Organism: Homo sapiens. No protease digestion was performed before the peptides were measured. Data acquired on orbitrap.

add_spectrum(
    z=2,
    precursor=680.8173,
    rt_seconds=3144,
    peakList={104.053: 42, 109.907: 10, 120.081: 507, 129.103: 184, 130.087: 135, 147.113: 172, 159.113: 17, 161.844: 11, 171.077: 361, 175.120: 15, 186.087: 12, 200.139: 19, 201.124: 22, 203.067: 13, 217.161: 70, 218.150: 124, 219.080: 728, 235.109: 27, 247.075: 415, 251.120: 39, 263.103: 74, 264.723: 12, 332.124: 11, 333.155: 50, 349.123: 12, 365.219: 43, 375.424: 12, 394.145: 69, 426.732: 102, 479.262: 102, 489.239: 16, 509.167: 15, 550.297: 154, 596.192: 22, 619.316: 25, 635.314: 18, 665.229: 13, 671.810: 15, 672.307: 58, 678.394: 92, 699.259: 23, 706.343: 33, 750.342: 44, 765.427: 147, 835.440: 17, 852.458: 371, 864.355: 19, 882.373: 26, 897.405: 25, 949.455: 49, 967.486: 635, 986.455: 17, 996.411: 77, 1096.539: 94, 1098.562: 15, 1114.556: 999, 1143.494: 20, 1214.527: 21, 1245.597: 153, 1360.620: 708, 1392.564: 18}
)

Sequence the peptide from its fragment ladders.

Precursor neutral mass is 1359.620 Da (m/z 680.8173, charge state 2+).

In the y series, reading runs from the C-terminus and begins at water plus a proton (19.018):
y1 147.113: +128.095 = K
y2 218.150: +71.037 = A
y3 365.219: +147.069 = F
y4 479.262: +114.043 = N
y5 550.297: +71.035 = A
y6 678.394: +128.097 = K
y7 765.427: +87.033 = S
y8 852.458: +87.031 = S
y9 967.486: +115.028 = D
y10 1114.556: +147.070 = F
y11 1245.597: +131.041 = M
Final y -> MH+: 115.03 = D

b series, N-terminal residue first, counted from a proton (1.007):
b2 247.075: +246.068 = possibly D + M (order not shown)
b3 394.145: +147.070 = F
b4 509.167: +115.022 = D
b 882.373: +373.206 = an unassigned stretch
b 996.411: +114.038 = N
b 1214.527: +218.116 = possibly A + F (order not shown)
Last b ion to MH+ minus water: 128.09 = K

The match is DMFDSSKANFAK (calculated mass 1359.613 Da).

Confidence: secure, 99%
Ion assignments: 147.113 -> y(1)+; 218.150 -> y(2)+; 365.219 -> y(3)+; 479.262 -> y(4)+; 550.297 -> y(5)+; 678.394 -> y(6)+; 765.427 -> y(7)+; 852.458 -> y(8)+; 426.732 -> y(8)++; 967.486 -> y(9)+; 1114.556 -> y(10)+; 1245.597 -> y(11)+; 247.075 -> b(2)+; 394.145 -> b(3)+; 509.167 -> b(4)+; 882.373 -> b(8)+; 996.411 -> b(9)+; 1214.527 -> b(11)+; 129.103 -> y(1)-H2O+; 130.087 -> y(1)-NH3+; 200.139 -> y(2)-H2O+; 201.124 -> y(2)-NH3+; 835.440 -> y(8)-NH3+; 1096.539 -> y(10)-H2O+; 665.229 -> b(6)-H2O+; 864.355 -> b(8)-H2O+; 219.080 -> a(2)+; 671.810 -> precursor-H2O++; 672.307 -> precursor-NH3++; 1360.620 -> precursor+; 186.087 -> internal-AN; 203.067 -> internal-DS; 235.109 -> internal-FD-CO; 263.103 -> internal-FD; 333.155 -> internal-ANF; 104.053 -> imm. M; 120.081 -> imm. F